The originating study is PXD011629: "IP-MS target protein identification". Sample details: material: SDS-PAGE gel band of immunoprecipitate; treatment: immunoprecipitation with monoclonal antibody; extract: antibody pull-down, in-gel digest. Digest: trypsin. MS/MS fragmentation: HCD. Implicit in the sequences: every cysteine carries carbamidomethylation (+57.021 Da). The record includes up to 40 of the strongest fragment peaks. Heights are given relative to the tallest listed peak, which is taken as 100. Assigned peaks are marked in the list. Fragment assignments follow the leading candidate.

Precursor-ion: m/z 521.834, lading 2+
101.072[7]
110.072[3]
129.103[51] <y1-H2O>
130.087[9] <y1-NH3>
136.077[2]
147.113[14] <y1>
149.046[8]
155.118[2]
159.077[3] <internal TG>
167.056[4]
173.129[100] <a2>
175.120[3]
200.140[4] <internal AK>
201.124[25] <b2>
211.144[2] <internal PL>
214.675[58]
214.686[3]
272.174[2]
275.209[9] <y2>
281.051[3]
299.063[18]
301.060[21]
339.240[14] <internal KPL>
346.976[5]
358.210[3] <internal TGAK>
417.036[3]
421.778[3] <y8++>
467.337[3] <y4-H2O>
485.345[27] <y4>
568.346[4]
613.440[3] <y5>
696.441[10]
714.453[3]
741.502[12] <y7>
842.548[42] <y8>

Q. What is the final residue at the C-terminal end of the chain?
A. That is lysine (K).

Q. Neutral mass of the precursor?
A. Multiplying (m/z − 1.00728) by 2 gives a neutral mass of 1041.653 Da.

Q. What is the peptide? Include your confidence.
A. TVTGAKPLKK (99%)

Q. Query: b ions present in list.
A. b2.